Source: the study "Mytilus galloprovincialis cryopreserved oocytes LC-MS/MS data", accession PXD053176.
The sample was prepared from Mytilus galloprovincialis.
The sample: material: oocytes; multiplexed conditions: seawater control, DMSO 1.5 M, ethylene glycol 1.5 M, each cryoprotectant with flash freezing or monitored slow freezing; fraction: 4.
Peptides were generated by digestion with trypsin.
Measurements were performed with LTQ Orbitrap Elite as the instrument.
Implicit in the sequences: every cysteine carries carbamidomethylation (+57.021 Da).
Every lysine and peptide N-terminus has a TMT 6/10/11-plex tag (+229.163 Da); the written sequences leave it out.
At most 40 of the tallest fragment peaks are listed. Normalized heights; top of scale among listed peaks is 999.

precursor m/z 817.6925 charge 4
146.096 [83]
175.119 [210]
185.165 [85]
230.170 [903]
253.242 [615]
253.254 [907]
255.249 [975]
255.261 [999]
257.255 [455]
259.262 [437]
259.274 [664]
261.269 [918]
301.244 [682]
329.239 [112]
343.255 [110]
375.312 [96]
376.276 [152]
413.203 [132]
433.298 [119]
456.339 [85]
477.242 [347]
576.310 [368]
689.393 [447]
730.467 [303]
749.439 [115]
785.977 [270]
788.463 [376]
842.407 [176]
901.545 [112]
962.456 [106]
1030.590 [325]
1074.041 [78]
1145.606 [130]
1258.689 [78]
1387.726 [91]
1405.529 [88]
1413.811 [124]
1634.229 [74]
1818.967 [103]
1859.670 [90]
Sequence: VM[Oxidation]EDADMKKEEIDEIVLVGGSTR [75%]; or VMEDADM[Oxidation]KKEEIDEIVLVGGSTR [25%]
Observed mass: 3266.741 Da
Labelled peaks under the best match:
y1	175.119
y5	477.242
y6	576.310
y7	689.393
y8	788.463
y9	901.545
y10	1030.590
y11	1145.606
y12	1258.689
b1	329.239
b6-CH4SO	842.407
a1	301.244
tag ion	230.170